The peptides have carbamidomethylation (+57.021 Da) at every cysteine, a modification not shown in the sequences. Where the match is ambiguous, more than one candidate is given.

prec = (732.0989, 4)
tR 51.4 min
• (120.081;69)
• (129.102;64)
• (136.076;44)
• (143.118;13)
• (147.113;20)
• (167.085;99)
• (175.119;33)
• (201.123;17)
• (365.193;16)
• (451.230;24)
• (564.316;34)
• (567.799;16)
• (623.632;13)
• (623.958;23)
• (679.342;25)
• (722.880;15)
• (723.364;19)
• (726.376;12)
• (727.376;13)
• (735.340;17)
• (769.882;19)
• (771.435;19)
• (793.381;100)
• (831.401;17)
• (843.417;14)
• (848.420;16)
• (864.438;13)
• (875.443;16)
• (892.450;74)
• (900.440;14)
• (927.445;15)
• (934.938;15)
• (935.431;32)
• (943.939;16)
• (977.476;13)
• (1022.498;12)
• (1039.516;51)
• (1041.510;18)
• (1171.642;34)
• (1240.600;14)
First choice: QVHPDTGISSKAM(+15.99)GIM(+15.99)NSFVNDIFER, probability 99%
PTMs: oxidation on M13 and oxidation on M16 | Precursor mass error: -4.5 ppm | Intensity explained: 54%
Fragment matches: 120.081: Imm-F, 175.119: y1, 201.123: IS internal, 365.193: b3, 451.230: y3, 564.316: y4, 679.342: y5, 735.340: b7, 769.882: b15 2+, 793.381: y6, 831.401: b8-NH3, 848.420: b8, 892.450: y7, 934.938: b18-H2O 2+, 935.431: b18-NH3 2+, 943.939: b18 2+, 1022.498: b10, 1039.516: y8, 1240.600: y10

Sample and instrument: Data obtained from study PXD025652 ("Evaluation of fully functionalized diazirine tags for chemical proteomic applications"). In terms of species, the sample is from Homo sapiens. Proteins were proteolysed with trypsin. Fragmentation by HCD; spectra measured on Orbitrap Fusion Lumos.